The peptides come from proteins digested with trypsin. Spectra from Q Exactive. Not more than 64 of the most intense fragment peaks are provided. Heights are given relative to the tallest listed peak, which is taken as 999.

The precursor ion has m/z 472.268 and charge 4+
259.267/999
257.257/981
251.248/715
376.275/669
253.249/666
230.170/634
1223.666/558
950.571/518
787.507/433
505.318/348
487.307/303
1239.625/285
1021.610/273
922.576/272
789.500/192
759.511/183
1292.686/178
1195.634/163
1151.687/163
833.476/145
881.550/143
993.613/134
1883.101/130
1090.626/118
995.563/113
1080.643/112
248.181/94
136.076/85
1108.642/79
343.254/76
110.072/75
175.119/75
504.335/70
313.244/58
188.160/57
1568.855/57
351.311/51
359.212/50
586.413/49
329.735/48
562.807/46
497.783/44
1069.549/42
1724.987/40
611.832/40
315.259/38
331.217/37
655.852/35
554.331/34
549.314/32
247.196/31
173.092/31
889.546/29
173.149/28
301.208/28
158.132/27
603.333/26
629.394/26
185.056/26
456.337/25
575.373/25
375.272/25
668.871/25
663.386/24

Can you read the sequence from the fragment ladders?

The precursor m/z of 472.268 at charge 4+ translates to a neutral mass of 1885.043 Da.

From a start of water plus a proton (19.018), the y ions read from the C-terminal end:
y1 376.275: +357.257 = K(+229.16)
y2 505.318: +129.043 = E
y4 663.386: +158.068 = possibly A + S, or G + T
Last y ion to MH+: 1222.66 = a stretch that the mass alone does not identify

In the b series, reading runs from the N-terminus and begins at a proton (1.007):
b1 301.208: +300.201 = A with the terminal +229.16
b3 787.507: +486.299 = possibly E + K(+229.16)
b4 950.571: +163.064 = Y
b5 1021.610: +71.039 = A
b6 1108.642: +87.032 = S
b7 1223.666: +115.024 = D

Result: [+229.1629]-A(486.299 Da)YASD(158.068 Da)EK[+229.1629], incomplete where a mass is shown.

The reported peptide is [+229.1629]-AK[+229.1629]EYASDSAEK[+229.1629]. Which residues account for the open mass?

Gap 486.299 -> K[+229.1629]E (486.300)
Gap 158.068 -> SA (158.069)
Calculated mass 1885.040 Da; observed 1885.043 Da.

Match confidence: firm, 99%
Marked peaks: 376.275 y1; 505.318 y2; 663.386 y4; 301.208 b1; 329.735 b2²⁺; 787.507 b3; 950.571 b4; 1021.610 b5; 1108.642 b6; 1223.666 b7; 655.852 b8²⁺; 487.307 y2-H2O; 1090.626 b6-H2O; 603.333 b7-H2O²⁺; 1292.686 b8-H2O; 759.511 a3; 922.576 a4; 993.613 a5; 1080.643 a6; 136.076 immonium Y; 230.170 intact tag